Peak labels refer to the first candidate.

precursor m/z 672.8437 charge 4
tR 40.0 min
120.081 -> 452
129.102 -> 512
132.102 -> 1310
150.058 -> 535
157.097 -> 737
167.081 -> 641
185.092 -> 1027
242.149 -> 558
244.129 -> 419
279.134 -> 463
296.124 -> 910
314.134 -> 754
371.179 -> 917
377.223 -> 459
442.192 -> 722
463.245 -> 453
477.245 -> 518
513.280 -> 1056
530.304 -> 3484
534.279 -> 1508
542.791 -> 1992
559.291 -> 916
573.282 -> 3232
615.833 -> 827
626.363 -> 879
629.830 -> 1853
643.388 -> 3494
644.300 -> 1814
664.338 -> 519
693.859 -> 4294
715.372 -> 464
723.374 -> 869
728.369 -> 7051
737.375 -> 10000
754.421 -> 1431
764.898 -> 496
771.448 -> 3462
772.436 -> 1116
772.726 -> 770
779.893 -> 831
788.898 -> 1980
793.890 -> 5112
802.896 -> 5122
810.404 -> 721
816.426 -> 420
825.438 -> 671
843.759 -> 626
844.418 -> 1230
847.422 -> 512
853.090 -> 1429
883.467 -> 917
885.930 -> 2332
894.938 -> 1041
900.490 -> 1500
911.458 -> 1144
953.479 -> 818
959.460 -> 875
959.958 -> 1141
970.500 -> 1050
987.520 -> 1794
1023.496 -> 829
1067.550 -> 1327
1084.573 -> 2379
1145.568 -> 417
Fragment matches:
ion	m/z
y1	132.102
int PS-CO	157.097
int PS-H2O	167.081
int PS	185.092
y2-H2O	242.149
int PSE-H2O	296.124
int PSE	314.134
b7++	371.179
int PSEQ	442.192
y4-NH3	513.280
y4	530.304
y9-NH3++	534.279
y9++	542.791
y5-NH3	626.363
b12++	629.830
y5	643.388
b6	644.300
b13++	693.859
b14-H2O++	728.369
b14++	737.375
y6-NH3	754.421
y6	771.448
b15-H2O++	793.890
b15++	802.896
b22+++	810.404
b23+++	853.090
y7-NH3	883.467
b17-H2O++	885.930
b17++	894.938
y7	900.490
b9	911.458
b18++	959.460
b18++ M+1	959.958
y8-NH3	970.500
y8	987.520
b19++	1023.496
y9-NH3	1067.550
y9	1084.573
b11	1145.568
Ranked matches:
  ATREDAPIGPHLQSMPSEQIRNQL - very strong, 99%
Modified residues: none
Calculated monoisotopic mass: 2687.3449 Da
Matched intensity: 80%
Bond coverage: 15 of 23
Protein: Eukaryotic translation initiation factor 3 subunit A (EIF3A, Q14152)
Residues: 500-523
Protein's organism: Homo sapiens
Precursor neutral mass: 2687.346 Da

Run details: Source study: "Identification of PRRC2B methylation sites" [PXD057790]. This sample is of Homo sapiens origin. Recorded for this sample: strain: HEK 293T; extract: chymotrypsin digest. Proteolysis was carried out with chymotrypsin. Instrument: Q Exactive; fragmentation: HCD.